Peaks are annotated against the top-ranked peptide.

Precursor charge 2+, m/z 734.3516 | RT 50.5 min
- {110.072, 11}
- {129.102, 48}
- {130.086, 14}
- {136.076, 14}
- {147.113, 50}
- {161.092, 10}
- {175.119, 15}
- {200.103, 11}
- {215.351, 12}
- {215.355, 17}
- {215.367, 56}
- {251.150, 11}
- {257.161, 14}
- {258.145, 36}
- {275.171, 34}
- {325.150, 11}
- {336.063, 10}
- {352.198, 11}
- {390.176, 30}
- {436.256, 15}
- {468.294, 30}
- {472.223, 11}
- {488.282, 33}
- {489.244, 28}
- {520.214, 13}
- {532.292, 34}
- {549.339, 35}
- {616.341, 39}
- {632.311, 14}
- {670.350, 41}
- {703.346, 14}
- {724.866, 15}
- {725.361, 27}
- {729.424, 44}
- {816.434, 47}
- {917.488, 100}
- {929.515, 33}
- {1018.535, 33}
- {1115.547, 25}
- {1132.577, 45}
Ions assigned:
mz,ion
917.488,y8
147.113,y1
129.102,y1-H2O
1132.577,y10
729.424,y6
616.341,y5
258.145,y2-NH3
275.171,y2
488.282,y4
1018.535,y9
1115.547,y10-NH3
130.086,y1-NH3
257.161,y2-H2O
161.092,a2
Interpretation: TSM[+15.9949]NTGMIQNVQK (99%)
Theoretical neutral mass: 1466.6857 Da; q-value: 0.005; Termini: one end was not made by the enzyme; Order taken from the database: T1-M3, G6-M7, N10-V11

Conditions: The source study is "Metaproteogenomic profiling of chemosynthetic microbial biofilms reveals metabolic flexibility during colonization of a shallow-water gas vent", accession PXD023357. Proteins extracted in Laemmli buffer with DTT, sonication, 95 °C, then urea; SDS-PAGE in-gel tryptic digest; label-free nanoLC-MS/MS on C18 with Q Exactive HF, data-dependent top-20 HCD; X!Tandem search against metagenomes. Recorded for this sample: organism: microbial mat metagenome (Epsilon- and Gammaproteobacteria); material: filamentous microbial biofilm; setting: shallow-water marine gas vent, about 3 m depth; extract: total protein, Laemmli buffer and urea, in-gel trypsin digest; method: label-free nanoLC-MS/MS, C18, Q Exactive HF, data-dependent acquisition. Peptides were generated by digestion with trypsin.